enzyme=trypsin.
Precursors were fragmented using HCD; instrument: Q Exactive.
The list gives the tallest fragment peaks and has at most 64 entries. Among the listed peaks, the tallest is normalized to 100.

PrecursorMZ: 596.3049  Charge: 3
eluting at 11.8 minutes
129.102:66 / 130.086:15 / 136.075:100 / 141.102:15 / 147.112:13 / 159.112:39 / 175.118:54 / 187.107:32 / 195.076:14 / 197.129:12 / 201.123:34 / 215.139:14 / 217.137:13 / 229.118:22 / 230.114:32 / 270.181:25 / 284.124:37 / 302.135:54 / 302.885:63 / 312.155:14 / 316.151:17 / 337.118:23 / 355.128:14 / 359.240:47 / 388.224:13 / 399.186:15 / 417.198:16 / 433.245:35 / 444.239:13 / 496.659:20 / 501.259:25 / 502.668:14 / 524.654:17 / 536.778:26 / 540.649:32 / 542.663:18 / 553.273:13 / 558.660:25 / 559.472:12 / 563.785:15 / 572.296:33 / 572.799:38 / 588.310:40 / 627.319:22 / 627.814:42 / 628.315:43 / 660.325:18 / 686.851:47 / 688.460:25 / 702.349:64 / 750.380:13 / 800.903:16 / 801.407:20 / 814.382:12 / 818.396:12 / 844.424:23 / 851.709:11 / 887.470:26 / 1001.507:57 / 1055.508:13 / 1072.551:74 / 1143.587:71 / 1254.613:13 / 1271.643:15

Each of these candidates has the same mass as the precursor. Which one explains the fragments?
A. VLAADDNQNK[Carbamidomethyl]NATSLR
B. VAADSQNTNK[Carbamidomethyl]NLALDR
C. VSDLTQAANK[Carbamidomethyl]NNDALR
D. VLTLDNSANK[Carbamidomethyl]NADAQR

Best fit: C

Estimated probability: 0.90
Annotation: 175.118 (y1 +R), 359.240 (y3 +AL), 588.310 (y5 +ND), 702.349 (y6 +N), 887.470 (y7 +K[Carbamidomethyl]), 444.239 (y7(2+)), 1001.507 (y8 +N), 501.259 (y8(2+)), 1072.551 (y9 +A), 536.778 (y9(2+)), 1143.587 (y10 +A), 572.296 (y10(2+)), 1271.643 (y11 +Q), 686.851 (y12(2+) +T), 800.903 (y14(2+) +DL), 844.424 (y15(2+) +S), 187.107 (b2 +VS), 302.135 (b3 +D), 563.785 (y10-NH3(2+)), 1254.613 (y11-NH3), 627.319 (y11-H2O(2+)), 627.814 (y11-NH3(2+)), 284.124 (b3-H2O), 159.112 (a2), 197.129 (internal LT-H2O), 201.123 (internal DL-CO), 215.139 (internal LT), 229.118 (internal DL), 230.114 (internal TQ), 316.151 (internal SDL), 417.198 (internal SDLT), 572.799 (y10(2+) M+1), 628.315 (y11-NH3(2+) M+1), 801.407 (y14(2+) M+1)